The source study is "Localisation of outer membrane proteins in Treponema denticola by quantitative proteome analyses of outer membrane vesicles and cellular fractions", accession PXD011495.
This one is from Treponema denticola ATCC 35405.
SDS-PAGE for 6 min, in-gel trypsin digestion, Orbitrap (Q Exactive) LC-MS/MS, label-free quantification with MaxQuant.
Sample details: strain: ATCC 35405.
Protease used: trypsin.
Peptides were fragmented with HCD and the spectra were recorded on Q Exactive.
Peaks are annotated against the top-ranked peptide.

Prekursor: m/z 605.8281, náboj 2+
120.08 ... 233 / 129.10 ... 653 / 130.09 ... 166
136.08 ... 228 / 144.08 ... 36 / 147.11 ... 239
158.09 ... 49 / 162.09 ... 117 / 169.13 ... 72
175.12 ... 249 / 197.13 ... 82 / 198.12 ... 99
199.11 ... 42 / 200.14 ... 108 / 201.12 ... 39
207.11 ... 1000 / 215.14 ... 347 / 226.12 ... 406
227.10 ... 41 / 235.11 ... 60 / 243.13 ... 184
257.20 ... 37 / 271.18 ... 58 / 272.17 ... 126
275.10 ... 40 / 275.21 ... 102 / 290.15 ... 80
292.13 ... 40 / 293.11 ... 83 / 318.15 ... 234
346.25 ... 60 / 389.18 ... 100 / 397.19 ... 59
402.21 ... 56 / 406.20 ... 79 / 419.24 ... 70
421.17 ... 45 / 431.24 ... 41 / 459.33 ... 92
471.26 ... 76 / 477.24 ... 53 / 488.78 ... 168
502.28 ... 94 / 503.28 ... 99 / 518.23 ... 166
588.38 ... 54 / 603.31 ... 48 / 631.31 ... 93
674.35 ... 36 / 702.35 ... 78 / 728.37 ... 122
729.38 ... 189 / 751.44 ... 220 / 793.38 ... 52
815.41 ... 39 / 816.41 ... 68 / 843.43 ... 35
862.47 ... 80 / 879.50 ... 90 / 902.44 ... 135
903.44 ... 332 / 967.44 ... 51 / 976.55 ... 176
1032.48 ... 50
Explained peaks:
ion	m/z
F immonium	120.08
y1-H2O	129.10
y1-NH3	130.09
Y immonium	136.08
y1	147.11
a2	207.11
b2	235.11
y2-H2O	257.20
y2	275.21
y3	346.25
internal-PQY	389.18
internal-YEL	406.20
internal-QYE	421.17
y7-H2O 2+	431.24
y4	459.33
internal-YELA	477.24
y8 2+	488.78
internal-PQYE	518.23
internal-PQYEL	631.31
internal-PQYELA	702.35
y6	751.44
y7-NH3	862.47
y7	879.50
y8	976.55
Proposed peptide: SFPQYELAKK (99%)
Elemental formula: C57H87N13O16 | Calculated mass: 1209.6394 Da | Error: +1.9 ppm | Share of listed intensity explained: 50% | Bonds covered: 7 of 9 | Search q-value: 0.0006 | Observed mass: 1209.642 Da | Residues the ladder does not order: S1-F2, Y5-E6